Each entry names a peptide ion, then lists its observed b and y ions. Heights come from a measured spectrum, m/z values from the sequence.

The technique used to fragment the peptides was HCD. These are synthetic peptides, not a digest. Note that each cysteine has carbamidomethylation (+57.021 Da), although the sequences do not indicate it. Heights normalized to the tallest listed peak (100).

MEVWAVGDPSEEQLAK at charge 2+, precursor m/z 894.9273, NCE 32
147.113 9 y1+
218.150 10 y2+
261.090 93 b2+
331.234 8 y3+
360.159 55 b3+
451.235 2 y8++
459.293 10 y4+
546.238 15 b4+
586.793 1 y11++
588.335 10 y5+
617.275 36 b5+
715.352 1 y13++
716.344 10 b6+
717.378 5 y6+
773.365 3 b7+
804.410 3 y7+
901.463 100 y8+
1016.490 10 y9+
1073.511 71 y10+
1172.579 36 y11+
1243.616 30 y12+
1429.696 11 y13+
1528.764 2 y14+

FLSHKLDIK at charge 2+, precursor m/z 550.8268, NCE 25
147.113 19 y1+
260.197 100 y2+
261.160 14 b2+
348.192 4 b3+
375.224 3 y3+
377.235 4 y6++
420.751 32 y7++
477.293 11 y8++
477.774 2 b8++
485.251 4 b4+
488.308 5 y4+
613.346 8 b5+
616.403 7 y5+
726.430 4 b6+
753.462 8 y6+
840.494 40 y7+
841.457 93 b7+
953.578 2 y8+
954.541 15 b8+

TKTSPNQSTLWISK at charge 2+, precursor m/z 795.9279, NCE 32
147.113 44 y1+
230.150 83 b2+
234.145 100 y2+
331.198 35 b3+
347.229 32 y3+
418.230 23 b4+
533.308 35 y4+
587.317 24 y10++
646.392 9 y5+
745.404 11 y13++
747.440 16 y6+
834.472 20 y7+
962.531 13 y8+
1058.548 22 b10+
1173.626 97 y10+
1244.627 20 b11+
1260.658 34 y11+
1357.711 10 b12+
1361.706 44 y12+

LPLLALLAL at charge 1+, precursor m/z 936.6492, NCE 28
211.144 11 b2+
324.228 29 b3+
437.312 16 b4+
508.349 71 b5+
621.433 100 b6+
734.517 37 b7+
805.555 19 b8+
823.565 2 y8+